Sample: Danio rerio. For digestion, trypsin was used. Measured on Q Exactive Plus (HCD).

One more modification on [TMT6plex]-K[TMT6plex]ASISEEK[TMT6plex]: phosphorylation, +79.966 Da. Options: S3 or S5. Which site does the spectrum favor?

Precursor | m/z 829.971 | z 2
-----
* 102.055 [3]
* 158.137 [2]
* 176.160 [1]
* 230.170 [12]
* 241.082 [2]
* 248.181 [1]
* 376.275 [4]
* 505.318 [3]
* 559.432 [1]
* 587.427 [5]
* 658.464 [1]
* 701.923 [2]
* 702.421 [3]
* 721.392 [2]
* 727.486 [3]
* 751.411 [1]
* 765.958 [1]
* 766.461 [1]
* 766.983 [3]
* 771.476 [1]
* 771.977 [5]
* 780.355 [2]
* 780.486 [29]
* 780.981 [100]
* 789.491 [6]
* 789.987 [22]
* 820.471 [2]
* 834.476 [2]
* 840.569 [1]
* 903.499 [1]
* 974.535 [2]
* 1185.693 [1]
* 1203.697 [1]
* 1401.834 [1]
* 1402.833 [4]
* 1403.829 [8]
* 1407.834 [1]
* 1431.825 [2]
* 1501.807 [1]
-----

A fit to y4 at 721.392 and y5 at 834.476 is obtained with S3 and not with S5. The modification is located at S3, i.e. [TMT6plex]-K[TMT6plex]AS[Phospho]ISEEK[TMT6plex].

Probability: 99%
Explained peaks: {"102.055": "immonium E", "230.170": "intact tag", "376.275": "y1", "505.318": "y2", "559.432": "a1", "587.427": "b1", "658.464": "b2", "721.392": "y4", "727.486": "b3-H3PO4", "780.981": "precursor-H3PO4(2+)", "834.476": "y5", "840.569": "b4-H3PO4", "903.499": "y6-H3PO4", "974.535": "y7-H3PO4", "1185.693": "b7-H3PO4"}